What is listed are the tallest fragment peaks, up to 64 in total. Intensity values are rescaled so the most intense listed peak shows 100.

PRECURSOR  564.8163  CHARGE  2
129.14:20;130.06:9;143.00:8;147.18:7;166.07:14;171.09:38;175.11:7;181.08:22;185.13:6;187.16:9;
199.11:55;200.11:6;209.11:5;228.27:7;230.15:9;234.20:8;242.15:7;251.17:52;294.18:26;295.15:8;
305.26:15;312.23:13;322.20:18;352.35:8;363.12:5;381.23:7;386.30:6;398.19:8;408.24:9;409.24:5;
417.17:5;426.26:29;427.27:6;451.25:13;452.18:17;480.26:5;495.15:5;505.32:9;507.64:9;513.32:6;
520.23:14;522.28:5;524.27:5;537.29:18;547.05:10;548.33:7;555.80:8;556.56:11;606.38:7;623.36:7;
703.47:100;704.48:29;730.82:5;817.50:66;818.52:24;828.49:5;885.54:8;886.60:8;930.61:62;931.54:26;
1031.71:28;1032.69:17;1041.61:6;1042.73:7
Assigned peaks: 129.14 y_1-H2O, 147.18 y_1, 171.09 a_2, 181.08 b_2-H2O, 199.11 b_2, 294.18 b_3-H2O, 305.26 y_3, 312.23 b_3, 352.35 y_7^2, 408.24 b_4-H2O, 426.26 b_4, 427.27 b_4+i, 505.32 y_5, 703.47 y_7, 704.48 y_7+i, 817.50 y_8, 818.52 y_8+i, 930.61 y_9, 931.54 y_9+i, 1031.71 y_10, 1032.69 y_10+i
Sequences that fit:
#1 PTINPTSISAK (confidence 99%)
Elemental formula: C49H85N13O17; Explained intensity: 61%; From protein: Cellulosome anchoring protein cohesin region (Ccel_0728, B8I7V0); Protein positions: 197-207; Taxon: Ruminiclostridium cellulolyticum; Precursor neutral mass: 1127.618 Da; Termini: one end was not made by the enzyme

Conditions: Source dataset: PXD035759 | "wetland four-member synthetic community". A four-species synthetic wetland community (cellulolytic fermenter, sulfate reducer, hydrogenotrophic and acetoclastic methanogens) was grown on cellulose for 7 days, with or without daily sulfate addition, to study cross-feeding and the response to sulfate intrusion. Sample details: organism: Ruminiclostridium cellulolyticum + Desulfovibrio vulgaris + Methanospirillum hungatei + Methanosaeta concilii; strain: H10 + Hildenborough + JF-1 + GP6; material: cells (quad-culture cell pellet); medium: modified VM medium with 10 g/L cellulose. Enzyme: trypsin. Instrument: LTQ Orbitrap Elite; fragmentation: HCD. Fragment masses are of low resolution, good to about 0.5 m/z.